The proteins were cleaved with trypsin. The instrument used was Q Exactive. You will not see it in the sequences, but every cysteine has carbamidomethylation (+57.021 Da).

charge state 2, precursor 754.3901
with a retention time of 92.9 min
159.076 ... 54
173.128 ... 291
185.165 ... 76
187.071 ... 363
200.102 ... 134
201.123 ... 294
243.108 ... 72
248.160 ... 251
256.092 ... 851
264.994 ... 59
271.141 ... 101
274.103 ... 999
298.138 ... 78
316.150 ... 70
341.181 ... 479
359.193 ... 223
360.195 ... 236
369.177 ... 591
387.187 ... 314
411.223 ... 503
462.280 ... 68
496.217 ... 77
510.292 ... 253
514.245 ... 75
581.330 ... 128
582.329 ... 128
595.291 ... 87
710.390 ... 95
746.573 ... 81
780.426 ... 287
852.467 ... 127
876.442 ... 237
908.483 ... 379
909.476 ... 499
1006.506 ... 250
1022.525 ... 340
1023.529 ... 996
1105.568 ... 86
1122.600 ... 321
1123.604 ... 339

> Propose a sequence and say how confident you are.
ADSLVNGAAQAVYTK
Posterior probability: 99%

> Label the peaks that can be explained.
m/z 159.076: a2
m/z 173.128: internal SL-CO
m/z 187.071: b2
m/z 200.102: internal AQ
m/z 201.123: internal SL
m/z 243.108: internal NGA
m/z 248.160: y2
m/z 256.092: b3-H2O
m/z 271.141: internal VNG
m/z 274.103: b3
m/z 298.138: internal DSL-H2O
m/z 316.150: internal DSL
m/z 359.193: a4
m/z 369.177: b4-H2O
m/z 387.187: b4
m/z 411.223: y3
m/z 510.292: y4
m/z 581.330: y5
m/z 780.426: y7
m/z 908.483: y9
m/z 1022.525: y10

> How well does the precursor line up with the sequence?
Calculated m/z: 754.3912; error: -1.4 ppm.

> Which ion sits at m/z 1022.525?
m/z: 1022.525 | Ion: y10 | Description: the last 10 residues (NGAAQAVYTK), charge 1+